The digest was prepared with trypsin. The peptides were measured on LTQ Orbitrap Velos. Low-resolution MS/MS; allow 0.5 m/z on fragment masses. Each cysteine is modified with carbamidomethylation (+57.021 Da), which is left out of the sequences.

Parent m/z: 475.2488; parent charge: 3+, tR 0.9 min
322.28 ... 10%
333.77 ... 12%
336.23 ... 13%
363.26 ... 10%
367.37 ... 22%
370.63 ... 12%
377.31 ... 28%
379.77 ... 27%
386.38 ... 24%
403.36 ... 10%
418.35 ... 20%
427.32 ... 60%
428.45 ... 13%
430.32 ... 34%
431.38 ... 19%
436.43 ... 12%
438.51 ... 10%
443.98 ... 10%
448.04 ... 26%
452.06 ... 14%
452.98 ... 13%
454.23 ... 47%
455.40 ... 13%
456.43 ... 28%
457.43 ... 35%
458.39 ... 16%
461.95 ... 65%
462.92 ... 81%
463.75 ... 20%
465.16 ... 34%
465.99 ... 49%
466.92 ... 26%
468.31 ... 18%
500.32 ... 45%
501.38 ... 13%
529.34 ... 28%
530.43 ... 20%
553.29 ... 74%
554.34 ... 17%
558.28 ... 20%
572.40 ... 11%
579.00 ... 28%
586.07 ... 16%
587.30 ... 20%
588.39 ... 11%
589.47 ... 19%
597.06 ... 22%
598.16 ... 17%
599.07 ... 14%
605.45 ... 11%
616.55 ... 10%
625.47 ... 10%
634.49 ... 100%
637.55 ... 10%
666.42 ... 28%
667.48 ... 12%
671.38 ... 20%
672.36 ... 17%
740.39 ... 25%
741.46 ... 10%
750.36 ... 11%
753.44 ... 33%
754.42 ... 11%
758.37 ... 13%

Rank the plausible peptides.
{"GVSADQISIVSYGK": "near certain"}

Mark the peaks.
{"y4": 454.23, "y5": 553.29, "y6": 666.42, "y7": 753.44, "y7^2": 377.31, "y12^2": 634.49, "b5": 430.32, "b6": 558.28, "b7": 671.38, "b7^2": 336.23, "b8": 758.37, "b8^2": 379.77, "b9^2": 436.43, "b11^2": 529.34, "b9-H2O^2": 427.32, "y4 M+1": 455.40, "y5 M+1": 554.34, "y6 M+1": 667.48, "y7 M+1": 754.42}

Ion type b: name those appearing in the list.
b5, b6, b7, b8, b9 and b11.

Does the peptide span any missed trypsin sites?
Zero missed sites.